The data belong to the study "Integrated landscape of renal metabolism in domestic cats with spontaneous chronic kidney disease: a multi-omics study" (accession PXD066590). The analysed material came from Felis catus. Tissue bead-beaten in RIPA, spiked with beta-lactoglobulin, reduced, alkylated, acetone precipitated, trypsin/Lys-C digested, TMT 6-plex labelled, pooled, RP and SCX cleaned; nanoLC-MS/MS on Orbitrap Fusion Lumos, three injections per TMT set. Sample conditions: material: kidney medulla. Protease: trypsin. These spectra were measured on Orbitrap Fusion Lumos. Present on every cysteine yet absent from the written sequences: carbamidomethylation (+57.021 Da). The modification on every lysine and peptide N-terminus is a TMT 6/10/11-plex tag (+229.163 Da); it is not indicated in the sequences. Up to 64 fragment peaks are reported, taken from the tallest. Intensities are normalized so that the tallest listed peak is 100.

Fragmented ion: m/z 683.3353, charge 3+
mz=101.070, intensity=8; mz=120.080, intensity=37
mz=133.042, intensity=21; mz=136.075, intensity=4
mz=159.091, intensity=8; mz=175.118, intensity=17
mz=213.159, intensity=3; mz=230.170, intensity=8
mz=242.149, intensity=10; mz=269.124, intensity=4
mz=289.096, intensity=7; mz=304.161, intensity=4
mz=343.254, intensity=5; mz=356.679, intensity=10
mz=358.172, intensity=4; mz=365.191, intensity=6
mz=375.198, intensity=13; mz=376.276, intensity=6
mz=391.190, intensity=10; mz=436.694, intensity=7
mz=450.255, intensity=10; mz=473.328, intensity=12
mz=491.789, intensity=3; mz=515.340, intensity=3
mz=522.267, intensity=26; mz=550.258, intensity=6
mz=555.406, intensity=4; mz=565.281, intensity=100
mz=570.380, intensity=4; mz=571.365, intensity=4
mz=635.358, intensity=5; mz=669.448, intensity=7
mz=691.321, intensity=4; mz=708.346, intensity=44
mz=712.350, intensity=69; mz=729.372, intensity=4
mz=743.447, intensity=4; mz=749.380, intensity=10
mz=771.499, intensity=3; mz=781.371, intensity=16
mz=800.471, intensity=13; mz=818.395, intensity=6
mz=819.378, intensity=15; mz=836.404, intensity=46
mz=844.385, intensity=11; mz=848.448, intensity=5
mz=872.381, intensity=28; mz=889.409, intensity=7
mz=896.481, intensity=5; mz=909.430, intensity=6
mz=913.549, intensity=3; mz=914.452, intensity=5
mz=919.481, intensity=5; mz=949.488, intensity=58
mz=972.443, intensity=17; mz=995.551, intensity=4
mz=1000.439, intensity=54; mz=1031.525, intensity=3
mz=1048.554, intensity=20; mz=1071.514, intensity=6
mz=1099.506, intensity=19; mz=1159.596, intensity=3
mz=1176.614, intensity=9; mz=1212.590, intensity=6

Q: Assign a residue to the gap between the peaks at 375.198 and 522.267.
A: A residue mass of 147.068, that of phenylalanine (F), matches the observed gap of 147.069.

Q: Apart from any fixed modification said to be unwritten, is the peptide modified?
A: No, none.

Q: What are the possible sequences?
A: {"GYDFCQVLQWFAER": "high, 99%"}

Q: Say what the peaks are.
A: 101.070 = imm(Q), 120.080 = imm(F), 133.042 = imm(C(cam)), 136.075 = imm(Y), 159.091 = imm(W), 175.118 = y(1), 213.159 = int(VL), 230.170 = tag ion, 242.149 = int(LQ), 289.096 = int(CQ), 304.161 = y(2), 358.172 = y(3)-17, 375.198 = y(3), 450.255 = b(2), 522.267 = y(4), 565.281 = b(3), 691.321 = y(5)-17, 708.346 = y(5), 712.350 = b(4), 818.395 = y(6)-18, 819.378 = y(6)-17, 836.404 = y(6), 844.385 = a(5), 872.381 = b(5), 949.488 = y(7), 972.443 = a(6), 1000.439 = b(6), 1031.525 = y(8)-17, 1048.554 = y(8), 1071.514 = a(7), 1099.506 = b(7), 1159.596 = y(9)-17, 1176.614 = y(9), 1212.590 = b(8)

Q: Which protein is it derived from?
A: EH domain containing 4 (EHD4, A0ABI7XMM9), residues 200 to 213.

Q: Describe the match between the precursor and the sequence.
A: +0.8 ppm, based on a calculated m/z of 683.3348.

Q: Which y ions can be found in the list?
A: y1, y2, y3, y4, y5, y6, y7, y8 and y9.

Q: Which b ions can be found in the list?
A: b2, b3, b4, b5, b6, b7 and b8.